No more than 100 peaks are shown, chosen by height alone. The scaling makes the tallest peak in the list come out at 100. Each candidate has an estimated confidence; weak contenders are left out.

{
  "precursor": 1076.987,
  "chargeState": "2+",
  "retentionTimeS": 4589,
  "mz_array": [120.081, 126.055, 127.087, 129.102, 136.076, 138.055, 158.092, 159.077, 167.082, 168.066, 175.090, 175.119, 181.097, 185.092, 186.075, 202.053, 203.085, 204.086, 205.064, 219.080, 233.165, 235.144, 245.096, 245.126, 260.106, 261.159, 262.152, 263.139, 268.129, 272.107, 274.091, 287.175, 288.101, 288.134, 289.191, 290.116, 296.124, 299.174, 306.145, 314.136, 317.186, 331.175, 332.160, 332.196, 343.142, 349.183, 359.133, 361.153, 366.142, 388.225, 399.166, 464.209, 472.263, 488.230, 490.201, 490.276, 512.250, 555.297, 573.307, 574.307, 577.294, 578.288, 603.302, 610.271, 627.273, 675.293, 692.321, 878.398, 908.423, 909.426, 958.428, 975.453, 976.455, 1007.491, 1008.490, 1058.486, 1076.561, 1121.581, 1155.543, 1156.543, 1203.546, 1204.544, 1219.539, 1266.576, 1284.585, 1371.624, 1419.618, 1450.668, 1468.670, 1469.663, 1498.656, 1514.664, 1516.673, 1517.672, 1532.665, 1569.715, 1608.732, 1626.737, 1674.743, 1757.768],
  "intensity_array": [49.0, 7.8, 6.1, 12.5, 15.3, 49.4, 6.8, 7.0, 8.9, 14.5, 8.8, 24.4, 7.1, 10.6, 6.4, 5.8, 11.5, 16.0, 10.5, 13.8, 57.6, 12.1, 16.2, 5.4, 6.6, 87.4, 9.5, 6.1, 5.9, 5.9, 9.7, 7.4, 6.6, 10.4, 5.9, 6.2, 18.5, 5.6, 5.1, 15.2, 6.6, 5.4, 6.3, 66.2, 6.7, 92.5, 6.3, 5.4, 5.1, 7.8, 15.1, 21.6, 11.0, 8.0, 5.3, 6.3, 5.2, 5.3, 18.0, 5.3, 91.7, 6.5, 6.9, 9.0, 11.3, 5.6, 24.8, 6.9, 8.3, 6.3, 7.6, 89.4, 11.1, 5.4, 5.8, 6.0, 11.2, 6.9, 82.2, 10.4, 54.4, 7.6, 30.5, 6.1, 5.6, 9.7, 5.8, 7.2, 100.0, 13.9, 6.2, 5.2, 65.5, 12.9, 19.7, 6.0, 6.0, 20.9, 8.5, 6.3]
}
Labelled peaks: 175.119 is y1 | 262.152 is y2 | 349.183 is y3 | 464.209 is y4 | 577.294 is y5 | 692.321 is y6 | 878.398 is y7 | 975.453 is y8 | 1203.546 is y10 | 1419.618 is y12 | 1516.673 is y13 | 1674.743 is y15 | 261.159 is b2 | 332.196 is b3 | 158.092 is y1-NH3 | 245.126 is y2-NH3 | 331.175 is y3-H2O | 332.160 is y3-NH3 | 675.293 is y6-NH3 | 958.428 is y8-NH3 | 1498.656 is y13-H2O | 1757.768 is y16-CH4SO | 233.165 is a2 | 159.077 is GT internal | 167.082 is PS-H2O internal | 185.092 is PS internal | 205.064 is M[Oxidation]G internal | 219.080 is AM[Oxidation] internal | 296.124 is PSE-H2O internal | 314.136 is PSE internal | 399.166 is PWD internal | 512.250 is PWDL internal | 627.273 is PWDLD internal | 120.081 is imm. F | 976.455 is y8 M+1 | 1204.544 is y10 M+1 | 1517.672 is y13 M+1
Leading candidate: FLAM[Oxidation]GTPSEPMPWDLDSSR
How sure: high, 99%
Chemical formula: C94H141N23O31S2
Matched intensity: 56%
Backbone bonds with an ion: 14 of 18
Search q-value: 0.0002
Protein's organism: Treponema denticola
Residues the ladder does not order: F1-L2, G5-T6, S8-E9, P10-M11

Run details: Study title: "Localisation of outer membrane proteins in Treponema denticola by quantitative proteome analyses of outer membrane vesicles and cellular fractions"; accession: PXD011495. The biological source of the sample is Treponema denticola ATCC 35405. Sample details: strain: ATCC 35405. The digesting enzyme was trypsin. The mass spectrometer used for acquisition was Q Exactive.